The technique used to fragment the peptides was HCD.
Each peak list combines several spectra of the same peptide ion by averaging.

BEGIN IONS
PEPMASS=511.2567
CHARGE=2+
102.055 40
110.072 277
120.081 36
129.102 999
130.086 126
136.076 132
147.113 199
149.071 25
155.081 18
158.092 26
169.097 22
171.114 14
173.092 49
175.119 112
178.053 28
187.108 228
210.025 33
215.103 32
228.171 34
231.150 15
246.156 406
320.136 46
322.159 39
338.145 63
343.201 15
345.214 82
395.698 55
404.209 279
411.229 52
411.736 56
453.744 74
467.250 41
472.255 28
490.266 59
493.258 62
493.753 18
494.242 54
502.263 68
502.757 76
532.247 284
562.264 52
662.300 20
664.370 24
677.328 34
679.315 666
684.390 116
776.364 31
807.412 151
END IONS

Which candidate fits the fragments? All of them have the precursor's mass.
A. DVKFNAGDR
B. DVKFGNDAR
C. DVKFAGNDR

The answer is DVKFGNDAR, option B. b and y ions matched in the spectrum: 9 for A, 11 for B and 9 for C.

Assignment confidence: firm, 99%
Marked peaks: 120.08 [immonium F], 158.09 [y(1)-NH3], 175.12 [y(1)], 187.11 [a(2)], 215.10 [b(2)], 228.17 [int VK], 246.16 [y(2)], 343.20 [b(3)], 395.70 [y(7)-NH3++], 404.21 [y(7)++], 453.74 [y(8)++], 472.26 [b(4)-H2O], 490.27 [b(4)], 532.25 [y(5)], 679.32 [y(6)], 776.36 [b(7)], 807.41 [y(7)]